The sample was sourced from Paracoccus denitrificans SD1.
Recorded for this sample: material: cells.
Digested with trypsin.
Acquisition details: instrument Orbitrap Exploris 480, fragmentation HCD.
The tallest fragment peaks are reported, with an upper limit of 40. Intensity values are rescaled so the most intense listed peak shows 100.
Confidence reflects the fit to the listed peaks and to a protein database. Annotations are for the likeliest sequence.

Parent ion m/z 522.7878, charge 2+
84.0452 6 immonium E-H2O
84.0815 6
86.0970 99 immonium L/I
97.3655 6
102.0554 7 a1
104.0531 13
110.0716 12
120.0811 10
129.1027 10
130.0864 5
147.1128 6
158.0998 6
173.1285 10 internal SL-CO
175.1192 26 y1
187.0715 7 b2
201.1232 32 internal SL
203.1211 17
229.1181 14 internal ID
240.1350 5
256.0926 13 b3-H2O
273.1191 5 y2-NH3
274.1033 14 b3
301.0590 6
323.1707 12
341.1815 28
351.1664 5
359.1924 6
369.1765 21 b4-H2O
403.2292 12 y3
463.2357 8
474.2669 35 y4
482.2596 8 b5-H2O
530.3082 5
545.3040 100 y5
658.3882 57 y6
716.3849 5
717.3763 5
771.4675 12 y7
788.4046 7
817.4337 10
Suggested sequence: EGSLLAAIDR [99%]
Modifications: none; Molecular formula: C44H77N13O16; Precursor mass error: -0.1 ppm; Explained intensity: 71%; Protein: DNA mismatch repair protein MutS (mutS, A1B095); Residues: 287-296; Precursor neutral mass: 1043.561 Da; Stretches of unproven order: E1-G2, I8-D9